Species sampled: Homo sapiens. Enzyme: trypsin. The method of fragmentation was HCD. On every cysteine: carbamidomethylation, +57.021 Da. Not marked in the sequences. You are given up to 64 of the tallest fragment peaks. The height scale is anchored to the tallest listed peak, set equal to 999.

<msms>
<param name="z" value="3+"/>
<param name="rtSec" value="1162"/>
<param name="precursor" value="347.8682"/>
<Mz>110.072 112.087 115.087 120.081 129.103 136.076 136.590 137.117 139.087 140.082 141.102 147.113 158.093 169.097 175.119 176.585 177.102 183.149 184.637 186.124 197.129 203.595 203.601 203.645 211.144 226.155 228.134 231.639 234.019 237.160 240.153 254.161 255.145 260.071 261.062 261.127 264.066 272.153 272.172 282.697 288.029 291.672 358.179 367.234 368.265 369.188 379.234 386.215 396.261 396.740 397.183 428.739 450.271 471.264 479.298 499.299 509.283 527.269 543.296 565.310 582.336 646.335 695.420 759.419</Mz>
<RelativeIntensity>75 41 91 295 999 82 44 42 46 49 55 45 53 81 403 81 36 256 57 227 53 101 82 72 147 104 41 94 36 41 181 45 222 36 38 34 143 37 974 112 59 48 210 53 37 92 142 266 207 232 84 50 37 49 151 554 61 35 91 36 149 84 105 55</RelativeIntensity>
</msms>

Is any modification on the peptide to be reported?
Yes, it is modified: oxidation on M5.

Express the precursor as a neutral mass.
With 1.00728 as the proton mass, (m/z − 1.00728) × 3 = 1040.583 Da.

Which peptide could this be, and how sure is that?
GKPLM(ox)LNPR
Est. probability: 0.98
Other contenders: none close

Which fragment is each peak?
y2: 272.172
y4: 499.299
y1: 175.119
y3: 386.215
PL-CO internal: 183.149
y7-CH4SO(2+): 396.740
b2: 186.124
y2-NH3: 255.145
PLM(ox) internal: 358.179
b4: 396.261
b5-CH4SO: 479.298
y5-CH4SO: 582.336
PL internal: 211.144
b4-NH3: 379.234
y6-CH4SO: 695.420
KP internal: 226.155
y3-NH3: 369.188
b5: 543.296
y5: 646.335
b2-NH3: 169.097
y6: 759.419
y1-NH3: 158.093
y7(2+): 428.739
PLM(ox)L internal: 471.264
y2-H2O: 254.161
y2(2+): 136.590
imm(R-NH3): 112.087
LN internal: 228.134
b5(2+): 272.153
a4: 368.265
LM(ox) internal: 261.127

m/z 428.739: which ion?
m/z 428.739 is labelled y7(2+), which refers to the last 7 residues (PLMLNPR), charge 2+.

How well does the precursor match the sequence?
The deviation from the calculated m/z of 347.8673 is +2.6 ppm.